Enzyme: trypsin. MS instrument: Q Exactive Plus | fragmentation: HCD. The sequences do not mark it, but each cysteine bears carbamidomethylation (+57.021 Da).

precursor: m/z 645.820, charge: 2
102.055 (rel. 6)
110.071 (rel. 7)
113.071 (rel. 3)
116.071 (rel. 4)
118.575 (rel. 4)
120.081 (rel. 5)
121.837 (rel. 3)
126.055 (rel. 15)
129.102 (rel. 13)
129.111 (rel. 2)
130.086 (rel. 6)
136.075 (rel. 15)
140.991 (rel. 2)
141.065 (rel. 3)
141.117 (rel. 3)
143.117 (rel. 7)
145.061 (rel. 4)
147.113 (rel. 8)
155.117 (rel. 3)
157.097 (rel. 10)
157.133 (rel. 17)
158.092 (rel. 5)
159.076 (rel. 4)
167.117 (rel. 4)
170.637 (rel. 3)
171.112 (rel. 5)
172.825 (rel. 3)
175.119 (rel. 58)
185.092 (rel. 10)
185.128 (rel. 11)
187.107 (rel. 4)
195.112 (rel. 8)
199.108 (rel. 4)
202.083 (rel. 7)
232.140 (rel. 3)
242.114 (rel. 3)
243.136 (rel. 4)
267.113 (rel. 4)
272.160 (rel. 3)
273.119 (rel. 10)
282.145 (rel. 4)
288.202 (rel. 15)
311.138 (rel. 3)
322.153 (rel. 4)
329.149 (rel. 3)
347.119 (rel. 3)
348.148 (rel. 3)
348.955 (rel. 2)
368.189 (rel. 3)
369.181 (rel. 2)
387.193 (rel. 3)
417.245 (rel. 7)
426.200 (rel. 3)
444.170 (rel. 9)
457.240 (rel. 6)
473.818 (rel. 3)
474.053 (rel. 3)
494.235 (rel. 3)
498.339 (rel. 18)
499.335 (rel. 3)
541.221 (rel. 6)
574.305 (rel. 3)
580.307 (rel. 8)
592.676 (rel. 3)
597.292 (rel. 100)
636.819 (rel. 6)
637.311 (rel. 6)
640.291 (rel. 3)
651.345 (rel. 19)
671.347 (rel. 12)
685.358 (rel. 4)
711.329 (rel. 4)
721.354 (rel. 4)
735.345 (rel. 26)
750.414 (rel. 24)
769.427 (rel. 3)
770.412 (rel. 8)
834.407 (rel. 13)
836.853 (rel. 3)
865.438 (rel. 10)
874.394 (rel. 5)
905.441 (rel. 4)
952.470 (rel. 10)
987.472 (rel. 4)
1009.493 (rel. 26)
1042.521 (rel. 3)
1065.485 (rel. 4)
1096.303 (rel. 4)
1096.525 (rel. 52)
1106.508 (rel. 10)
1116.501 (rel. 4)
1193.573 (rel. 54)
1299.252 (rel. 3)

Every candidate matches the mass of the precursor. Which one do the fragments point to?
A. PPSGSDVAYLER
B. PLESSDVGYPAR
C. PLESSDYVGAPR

Answer A: PPSGSDVAYLER. b and y ions matched: 19 for A, 4 for B and 4 for C.

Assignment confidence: high, 99%
Fragment assignments: imm. E (102.055) | imm. Y (136.075) | int. VA-28 (143.117) | int. SG (145.061) | int. PS-28 (157.097) | y1-17 (158.092) | a2 (167.117) | int. VA (171.112) | y1 (175.119) | int. PS (185.092) | b2 (195.112) | int. PSG (242.114) | b3 (282.145) | int. SGSD (347.119) | y3 (417.245) | b5 (426.200) | int. PSGSD (444.170) | b6 (541.221) | y4 (580.307) | y11(2+) (597.292) | parent-18(2+) (636.819) | parent-17(2+) (637.311) | b7 (640.291) | y5 (651.345) | b8 (711.329) | y6 (750.414) | y7 (865.438) | b9 (874.394) | y8 (952.470) | b10 (987.472) | y9 (1009.493) | y10 (1096.525) | y11 (1193.573)